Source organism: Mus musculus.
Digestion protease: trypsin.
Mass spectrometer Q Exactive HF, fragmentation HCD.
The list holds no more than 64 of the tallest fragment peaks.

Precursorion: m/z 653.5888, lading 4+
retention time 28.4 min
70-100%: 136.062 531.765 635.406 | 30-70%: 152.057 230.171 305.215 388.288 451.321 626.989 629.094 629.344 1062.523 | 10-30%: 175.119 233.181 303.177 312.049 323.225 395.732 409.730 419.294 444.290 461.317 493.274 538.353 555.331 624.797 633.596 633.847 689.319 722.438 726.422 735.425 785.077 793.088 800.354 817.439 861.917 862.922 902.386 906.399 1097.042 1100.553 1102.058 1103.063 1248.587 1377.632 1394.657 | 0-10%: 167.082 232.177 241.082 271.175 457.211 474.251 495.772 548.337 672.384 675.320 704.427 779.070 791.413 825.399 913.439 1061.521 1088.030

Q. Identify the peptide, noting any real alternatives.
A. [TMTpro]-RPMEEDGEEK[TMTpro]S[Phospho]PSK[TMTpro]
Confidence in the match: confident
Alternative assignments: nothing close

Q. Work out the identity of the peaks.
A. y1 451.321, y2 538.353, y3 635.406, b1 461.317, b4²⁺ 409.730, b5²⁺ 474.251, b6 1062.523, b6²⁺ 531.765, b8 1248.587, b8²⁺ 624.797, b9 1377.632, b9²⁺ 689.319, y4-H3PO4 704.427, y8-H3PO4²⁺ 726.422, b2-NH3²⁺ 271.175, b3-NH3 672.384, parent-H3PO4⁴⁺ 629.094, cleaved tag 305.215, parent-H3PO4⁴⁺ M+1 629.344

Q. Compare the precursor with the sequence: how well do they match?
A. A theoretical m/z of 653.5868 puts the error at +3.0 ppm.

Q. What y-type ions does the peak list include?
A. y1, y2 and y3.